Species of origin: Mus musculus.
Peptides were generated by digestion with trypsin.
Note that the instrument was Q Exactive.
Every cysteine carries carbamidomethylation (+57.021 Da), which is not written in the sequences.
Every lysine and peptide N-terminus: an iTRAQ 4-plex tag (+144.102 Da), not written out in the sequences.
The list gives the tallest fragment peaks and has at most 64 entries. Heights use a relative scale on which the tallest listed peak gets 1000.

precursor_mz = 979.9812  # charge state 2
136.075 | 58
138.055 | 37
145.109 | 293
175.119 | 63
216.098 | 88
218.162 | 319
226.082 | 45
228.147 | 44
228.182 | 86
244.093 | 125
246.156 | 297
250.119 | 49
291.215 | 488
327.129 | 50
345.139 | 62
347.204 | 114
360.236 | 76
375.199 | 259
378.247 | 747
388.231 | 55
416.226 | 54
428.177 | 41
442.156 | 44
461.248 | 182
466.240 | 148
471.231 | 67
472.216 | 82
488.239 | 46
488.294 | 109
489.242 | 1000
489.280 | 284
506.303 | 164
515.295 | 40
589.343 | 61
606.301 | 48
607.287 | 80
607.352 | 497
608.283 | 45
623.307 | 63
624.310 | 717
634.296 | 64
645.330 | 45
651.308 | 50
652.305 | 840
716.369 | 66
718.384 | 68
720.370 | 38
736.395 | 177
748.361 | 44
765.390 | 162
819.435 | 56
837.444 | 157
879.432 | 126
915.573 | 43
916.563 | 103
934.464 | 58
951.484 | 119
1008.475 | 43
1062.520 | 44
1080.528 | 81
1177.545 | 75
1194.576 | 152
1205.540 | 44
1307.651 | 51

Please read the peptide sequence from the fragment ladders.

The neutral mass is 1957.948 Da for the 2+ precursor at m/z 979.9812.

y ladder, read from the C-terminal end, beginning with water plus a proton (19.018):
y1 291.215: +272.197 = K(+144.10)
y2 378.247: +87.032 = S
y3 506.303: +128.056 = Q
y4 607.352: +101.049 = T
y5 736.395: +129.043 = E
y6 837.444: +101.049 = T
y7 951.484: +114.040 = N
y8 1080.528: +129.044 = E
y9 1194.576: +114.048 = N
y10 1307.651: +113.075 = L/I
The whole peptide (MH+) lies 651.30 above the last y ion, matching a gap, left open

b ladder (N-terminus first), start = proton (1.007):
b1 246.156: +245.149 = T with the terminal +144.10
b2 375.199: +129.043 = E
b3 489.242: +114.043 = N
b4 652.305: +163.063 = Y
b5 765.390: +113.085 = L/I
b6 879.432: +114.042 = N
b7 1008.475: +129.043 = E

matched_peptide = TENYINENTETQSK; calculated_mass = 1957.947 Da. These steps cannot tell L from I.

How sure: confident
Labelled peaks:
mz,ion
489.242,b3+
652.305,b4+
378.247,y2+
624.310,a4+
607.352,y4+
291.215,y1+
218.162,a1+
246.156,b1+
145.109,tag ion
489.280,y3-NH3+
375.199,b2+
461.248,a3+
736.395,y5+
506.303,y3+
765.390,b5+
837.444,y6+
1194.576,y9+
879.432,b6+
244.093,EN internal
951.484,y7+
347.204,a2+
488.294,y3-H2O+
216.098,NT internal
472.216,b3-NH3+
1080.528,y8+
360.236,y2-H2O+
1177.545,y9-NH3+
718.384,y5-H2O+
471.231,b3-H2O+
634.296,b4-H2O+
345.139,ENT internal
589.343,y4-H2O+
934.464,y7-NH3+
136.075,Imm-Y
819.435,y6-H2O+
1307.651,y10+
327.129,ENT-H2O internal
226.082,EN-H2O internal
645.330,y10-H2O++
1062.520,y8-H2O+
748.361,b5-NH3+
1008.475,b7+